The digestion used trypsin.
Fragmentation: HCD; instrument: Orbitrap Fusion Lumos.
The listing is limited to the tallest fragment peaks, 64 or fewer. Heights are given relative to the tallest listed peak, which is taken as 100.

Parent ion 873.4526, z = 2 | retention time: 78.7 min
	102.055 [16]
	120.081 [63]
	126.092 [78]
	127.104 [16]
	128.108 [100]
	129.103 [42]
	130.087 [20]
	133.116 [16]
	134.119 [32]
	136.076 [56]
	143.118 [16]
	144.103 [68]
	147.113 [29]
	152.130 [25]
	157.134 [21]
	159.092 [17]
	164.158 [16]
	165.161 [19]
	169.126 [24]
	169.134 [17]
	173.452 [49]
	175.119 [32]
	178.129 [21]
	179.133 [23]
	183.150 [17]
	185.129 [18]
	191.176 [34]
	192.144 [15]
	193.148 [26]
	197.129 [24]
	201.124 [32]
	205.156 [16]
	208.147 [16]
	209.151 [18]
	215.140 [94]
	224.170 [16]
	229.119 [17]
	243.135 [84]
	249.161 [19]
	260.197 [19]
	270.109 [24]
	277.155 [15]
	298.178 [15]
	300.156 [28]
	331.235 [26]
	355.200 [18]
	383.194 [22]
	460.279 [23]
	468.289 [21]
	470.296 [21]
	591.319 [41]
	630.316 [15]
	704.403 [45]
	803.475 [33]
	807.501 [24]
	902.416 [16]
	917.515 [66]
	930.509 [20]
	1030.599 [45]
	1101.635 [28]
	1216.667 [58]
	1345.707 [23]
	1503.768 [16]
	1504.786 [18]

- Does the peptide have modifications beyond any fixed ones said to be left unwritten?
  No, there is none to report.

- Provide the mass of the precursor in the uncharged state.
  Subtract 1.00728 from the m/z and multiply the result by 2: 1744.891 Da.

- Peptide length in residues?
  Number of residues: 16.

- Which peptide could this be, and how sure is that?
  LEGTEDALNVIMEAIK
Conf.: 0.99

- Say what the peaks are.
  a2 (215.14) | b2 (243.14) | y8 (917.52) | y11 (1216.67) | y9 (1030.60) | y6 (704.40) | y1-H2O (129.10) | y5 (591.32) | y7 (803.48) | y1 (147.11) | b3 (300.16) | y10 (1101.64) | y3 (331.24) | y12 (1345.71) | y4 (460.28) | b4-H2O (383.19) | y1-NH3 (130.09) | y2 (260.20) | imm(E) (102.06) | y14 (1503.77)

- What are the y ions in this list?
  y1, y2, y3, y4, y5, y6, y7, y8, y9, y10, y11, y12 and y14.

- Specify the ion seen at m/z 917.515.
  The ion y8 accounts for m/z 917.515: the last 8 residues (NVIMEAIK), charge 1+.

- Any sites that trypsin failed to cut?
  Missed sites: 0.

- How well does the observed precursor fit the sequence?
  Since the calculated m/z is 873.4531, the error works out to -0.6 ppm.